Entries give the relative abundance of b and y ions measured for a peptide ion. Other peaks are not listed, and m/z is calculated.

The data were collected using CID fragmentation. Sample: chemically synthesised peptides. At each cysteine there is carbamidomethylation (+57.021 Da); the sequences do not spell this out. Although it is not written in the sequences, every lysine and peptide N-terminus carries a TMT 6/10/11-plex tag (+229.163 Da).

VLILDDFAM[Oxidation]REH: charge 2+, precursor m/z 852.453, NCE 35
329.239 , 9 <b1>
442.323 , 14 <b2>
555.407 , 18 <b3>
668.491 , 9 <b4>
710.397 , 5 <b10^2+>
774.918 , 23 <b11^2+>
783.518 , 100 <b5>
806.361 , 32 <y6>
898.545 , 50 <b6>
921.388 , 27 <y7>
1036.415 , 5 <y8>
1149.499 , 9 <y9>
1262.583 , 5 <y10>
1375.667 , 9 <y11>

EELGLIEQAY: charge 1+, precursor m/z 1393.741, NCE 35
488.255 , 17 <b2>
601.339 , 19 <b3>
658.361 , 39 <b4>
771.445 , 74 <b5>
884.529 , 70 <b6>
906.493 , 1 <y8>
1013.572 , 73 <b7>
1035.536 , 1 <y9>
1141.630 , 93 <b8>
1212.667 , 100 <b9>

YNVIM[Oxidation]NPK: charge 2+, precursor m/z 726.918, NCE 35
376.276 , 19 <y1>
393.234 , 25 <b1>
473.328 , 100 <y2>
507.276 , 29 <b2>
587.371 , 23 <y3>
606.345 , 65 <b3>
719.429 , 48 <b4>
734.407 , 11 <y4>
847.491 , 30 <y5>
866.464 , 19 <b5>
946.559 , 10 <y6>
980.507 , 36 <b6>
1060.602 , 19 <y7>
1077.560 , 3 <b7>